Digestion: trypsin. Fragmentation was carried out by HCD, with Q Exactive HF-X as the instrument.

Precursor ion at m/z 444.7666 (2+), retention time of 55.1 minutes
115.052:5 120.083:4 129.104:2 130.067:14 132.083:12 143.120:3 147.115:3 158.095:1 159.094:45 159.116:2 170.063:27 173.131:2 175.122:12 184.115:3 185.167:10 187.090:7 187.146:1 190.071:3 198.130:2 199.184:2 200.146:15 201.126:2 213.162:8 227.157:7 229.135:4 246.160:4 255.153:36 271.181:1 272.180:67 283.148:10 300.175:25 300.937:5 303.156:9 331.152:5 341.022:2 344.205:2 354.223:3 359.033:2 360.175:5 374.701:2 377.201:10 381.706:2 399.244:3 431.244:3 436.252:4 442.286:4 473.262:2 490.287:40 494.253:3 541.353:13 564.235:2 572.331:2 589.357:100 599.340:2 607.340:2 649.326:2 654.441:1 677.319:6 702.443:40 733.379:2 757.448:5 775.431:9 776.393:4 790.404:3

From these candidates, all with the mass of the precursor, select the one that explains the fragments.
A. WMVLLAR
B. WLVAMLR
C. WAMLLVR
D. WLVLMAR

Chosen: D (WLVLMAR).

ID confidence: 0.99
Marked peaks:
y1-17	158.10
W immonium	159.09
y1	175.12
internal-LV-28	185.17
internal-LV	213.16
y2-17	229.14
y2	246.16
a2	272.18
b2	300.18
internal-VLM	344.21
y3-17	360.18
y3	377.20
b3	399.24
p-17(2+)	436.25
y4-17	473.26
y4	490.29
y5-17	572.33
y5	589.36
y6	702.44